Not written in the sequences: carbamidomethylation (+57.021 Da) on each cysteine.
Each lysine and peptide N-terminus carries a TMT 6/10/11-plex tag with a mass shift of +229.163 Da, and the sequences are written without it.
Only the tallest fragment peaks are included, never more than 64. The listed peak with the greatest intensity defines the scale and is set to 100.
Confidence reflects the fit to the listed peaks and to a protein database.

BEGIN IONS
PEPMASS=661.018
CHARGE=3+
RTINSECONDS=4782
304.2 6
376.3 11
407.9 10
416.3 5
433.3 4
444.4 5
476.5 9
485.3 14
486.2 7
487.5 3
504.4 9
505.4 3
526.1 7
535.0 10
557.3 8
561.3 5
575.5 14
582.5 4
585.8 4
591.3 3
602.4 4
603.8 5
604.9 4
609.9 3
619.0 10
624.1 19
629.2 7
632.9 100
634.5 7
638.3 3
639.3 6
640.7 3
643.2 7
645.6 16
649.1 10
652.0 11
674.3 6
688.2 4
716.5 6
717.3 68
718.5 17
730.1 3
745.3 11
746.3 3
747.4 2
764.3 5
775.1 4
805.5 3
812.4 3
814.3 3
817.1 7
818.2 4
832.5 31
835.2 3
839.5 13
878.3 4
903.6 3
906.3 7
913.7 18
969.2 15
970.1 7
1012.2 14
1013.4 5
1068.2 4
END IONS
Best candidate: IAGMDPVVHSALQEER - 0.99
Modified residues: only the fixed ones; Elemental formula: C82[13C]4H142N23[15N]O27S; Cleavages seen: 10 of 15; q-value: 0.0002; Source protein: 4'-phosphopantetheine phosphatase (PANK4, Q9NVE7); Order taken from the database: I1-G3, P6-V7, Q13-E14, E15-R16
Peak identities: 632.9 is y_11++; 717.3 is b_5; 832.5 is y_7; 718.5 is b_5 iso1; 969.2 is y_8; 485.3 is y_8++; 575.5 is b_9++ or y_10-H2O++; 839.5 is b_14++; 745.3 is y_6; 619.0 is b_10++; 535.0 is y_9++; 407.9 is b_6++ or y_7-H2O++; 504.4 is y_13+++; 970.1 is y_8 iso1; 304.2 is y_2; 674.3 is y_5; 561.3 is y_4; 602.4 is b_4; 746.3 is y_6 iso1

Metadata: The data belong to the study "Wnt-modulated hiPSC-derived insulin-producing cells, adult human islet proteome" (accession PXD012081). Taxonomy: Homo sapiens. Sample conditions: run type: fraction series; material: hiPSC-derived pancreatic endocrine cells and adult pancreatic islets (mixed in TMT pool); extract: basic pH reversed-phase peptide fraction. Proteolysis: trypsin. Instrument = Orbitrap Fusion; fragmentation = CID. Fragment m/z values are accurate only to about 0.5.